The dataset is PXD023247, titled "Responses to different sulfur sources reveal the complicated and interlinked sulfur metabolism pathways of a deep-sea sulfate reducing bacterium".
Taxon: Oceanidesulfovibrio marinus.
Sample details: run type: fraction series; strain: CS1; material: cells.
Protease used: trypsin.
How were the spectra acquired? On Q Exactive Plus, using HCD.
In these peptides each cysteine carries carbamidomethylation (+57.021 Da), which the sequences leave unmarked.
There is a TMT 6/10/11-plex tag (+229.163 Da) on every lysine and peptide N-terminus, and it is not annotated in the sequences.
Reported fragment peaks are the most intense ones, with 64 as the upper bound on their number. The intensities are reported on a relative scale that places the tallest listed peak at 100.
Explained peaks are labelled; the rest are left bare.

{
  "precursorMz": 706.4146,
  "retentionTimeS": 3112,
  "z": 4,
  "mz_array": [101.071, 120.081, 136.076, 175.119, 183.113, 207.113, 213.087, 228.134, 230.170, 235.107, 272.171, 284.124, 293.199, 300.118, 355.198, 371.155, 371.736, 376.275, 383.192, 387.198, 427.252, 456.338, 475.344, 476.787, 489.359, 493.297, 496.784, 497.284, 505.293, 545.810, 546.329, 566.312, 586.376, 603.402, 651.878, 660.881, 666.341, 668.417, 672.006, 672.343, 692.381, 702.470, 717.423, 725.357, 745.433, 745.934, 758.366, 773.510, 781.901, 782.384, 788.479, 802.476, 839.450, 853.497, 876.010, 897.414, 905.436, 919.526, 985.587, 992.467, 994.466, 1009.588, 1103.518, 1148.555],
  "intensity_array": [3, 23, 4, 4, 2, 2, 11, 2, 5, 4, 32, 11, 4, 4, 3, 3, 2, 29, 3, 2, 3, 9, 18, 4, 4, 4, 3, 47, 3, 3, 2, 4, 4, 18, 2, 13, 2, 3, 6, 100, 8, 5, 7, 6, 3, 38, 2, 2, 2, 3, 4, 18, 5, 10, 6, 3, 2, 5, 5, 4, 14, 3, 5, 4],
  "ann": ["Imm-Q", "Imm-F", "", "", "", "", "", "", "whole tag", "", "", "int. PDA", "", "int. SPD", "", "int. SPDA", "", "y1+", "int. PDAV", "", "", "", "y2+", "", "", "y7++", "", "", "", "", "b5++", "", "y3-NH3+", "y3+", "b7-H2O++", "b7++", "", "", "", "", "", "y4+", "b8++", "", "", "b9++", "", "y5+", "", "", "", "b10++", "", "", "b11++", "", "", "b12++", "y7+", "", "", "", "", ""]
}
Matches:
1) KEFEVTQLGIFSPDAVQVK (very strong, 99%)
PTMs: only the fixed ones
Calculated mass: 2821.6198 Da
Error: +3.4 ppm
Backbone bonds with an ion: 12 of 18
From protein: Elongation factor 4 (lepA, A0A6P1ZBW1)
Precursor neutral mass: 2821.629 Da
Residues whose order the peaks leave open: K1-V5, T6-Q7, P13-D14